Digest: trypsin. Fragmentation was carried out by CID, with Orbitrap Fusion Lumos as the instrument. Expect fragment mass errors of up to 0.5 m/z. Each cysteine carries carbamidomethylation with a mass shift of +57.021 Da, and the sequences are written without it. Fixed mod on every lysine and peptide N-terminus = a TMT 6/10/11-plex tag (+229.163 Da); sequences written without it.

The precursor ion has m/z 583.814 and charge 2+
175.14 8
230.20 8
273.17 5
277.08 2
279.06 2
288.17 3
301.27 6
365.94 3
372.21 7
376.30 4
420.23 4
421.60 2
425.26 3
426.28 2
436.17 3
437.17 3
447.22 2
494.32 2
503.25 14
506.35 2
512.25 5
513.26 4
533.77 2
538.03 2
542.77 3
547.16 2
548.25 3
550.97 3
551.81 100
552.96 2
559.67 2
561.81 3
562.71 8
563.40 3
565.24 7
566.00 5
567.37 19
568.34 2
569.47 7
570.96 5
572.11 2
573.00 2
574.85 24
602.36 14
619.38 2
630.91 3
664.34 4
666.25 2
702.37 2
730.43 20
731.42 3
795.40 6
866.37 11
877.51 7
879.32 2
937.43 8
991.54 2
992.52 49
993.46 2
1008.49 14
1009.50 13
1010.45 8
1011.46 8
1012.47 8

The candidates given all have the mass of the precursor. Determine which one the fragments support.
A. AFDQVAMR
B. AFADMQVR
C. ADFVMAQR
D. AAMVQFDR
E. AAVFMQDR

Answer: D

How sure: 99%
Annotated peaks:
175.14	y1
301.27	b1
372.21	b2
420.23	y3-NH3
437.17	y3
503.25	b3
548.25	y4-NH3
565.24	y4
574.85	precursor-H2O++
602.36	b4
664.34	y5
730.43	b5
731.42	b5 13C
795.40	y6
866.37	y7
877.51	b6
992.52	b7
993.46	b7 13C